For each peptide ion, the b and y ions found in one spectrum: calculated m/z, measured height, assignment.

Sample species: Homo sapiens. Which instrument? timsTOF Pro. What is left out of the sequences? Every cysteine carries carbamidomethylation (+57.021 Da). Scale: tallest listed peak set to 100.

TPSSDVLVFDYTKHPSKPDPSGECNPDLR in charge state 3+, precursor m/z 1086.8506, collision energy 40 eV
288.203 ... 70 y2
488.199 ... 55 b5
587.267 ... 100 b6
951.983 ... 45 b17(2+)
1058.023 ... 84 b19(2+)
1144.505 ... 28 y10
1157.032 ... 65 y20(2+)
1336.642 ... 11 y23(2+)
1486.174 ... 65 b27(2+)

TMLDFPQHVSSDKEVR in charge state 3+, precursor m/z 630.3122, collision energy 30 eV
460.246 ... 90 y8(2+)
461.206 ... 27 b4
528.775 ... 50 y9(2+)
531.325 ... 33 y4
592.805 ... 29 y10(2+)
641.331 ... 100 y11(2+)
646.352 ... 20 y5
705.328 ... 10 b6
714.865 ... 54 y12(2+)
772.379 ... 59 y13(2+)
820.416 ... 50 y7
828.921 ... 40 y14(2+)
894.441 ... 62 y15(2+)
919.484 ... 61 y8
970.445 ... 52 b8
1056.543 ... 8 y9
1281.655 ... 8 y11

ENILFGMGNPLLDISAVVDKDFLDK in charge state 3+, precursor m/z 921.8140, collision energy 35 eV
357.177 ... 93 b3
470.261 ... 93 b4
522.292 ... 85 y4
617.329 ... 33 b5
674.351 ... 79 b6
980.025 ... 56 y18(2+)
1045.546 ... 90 y19(2+)
1074.056 ... 33 y20(2+)
1147.590 ... 82 y21(2+)
1149.615 ... 74 y10
1204.133 ... 100 y22(2+)
1260.675 ... 89 y23(2+)

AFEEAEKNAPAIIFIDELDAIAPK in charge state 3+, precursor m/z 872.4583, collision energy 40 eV
219.113 ... 22 b2
244.166 ... 27 y2
315.203 ... 81 y3
348.155 ... 18 b3
428.287 ... 6 y4
460.211 ... 26 b8(2+)
477.198 ... 11 b4
499.324 ... 18 y5
544.256 ... 21 b10(2+)
548.235 ... 36 b5
579.775 ... 54 b11(2+)
614.351 ... 32 y6
636.317 ... 58 b12(2+)
677.278 ... 18 b6
692.859 ... 35 b13(2+)
727.435 ... 32 y7
766.393 ... 10 b14(2+)
805.373 ... 32 b7
856.477 ... 49 y8
880.449 ... 10 b16(2+)
919.416 ... 49 b8
944.970 ... 27 b17(2+)
971.504 ... 37 y9
990.453 ... 36 b9
1084.589 ... 36 y10
1158.543 ... 51 b11
1231.657 ... 20 y11
1271.627 ... 100 b12
1272.665 ... 23 y23(2+)
1344.741 ... 12 y12
1384.711 ... 22 b13
1457.825 ... 16 y13
1528.862 ... 10 y14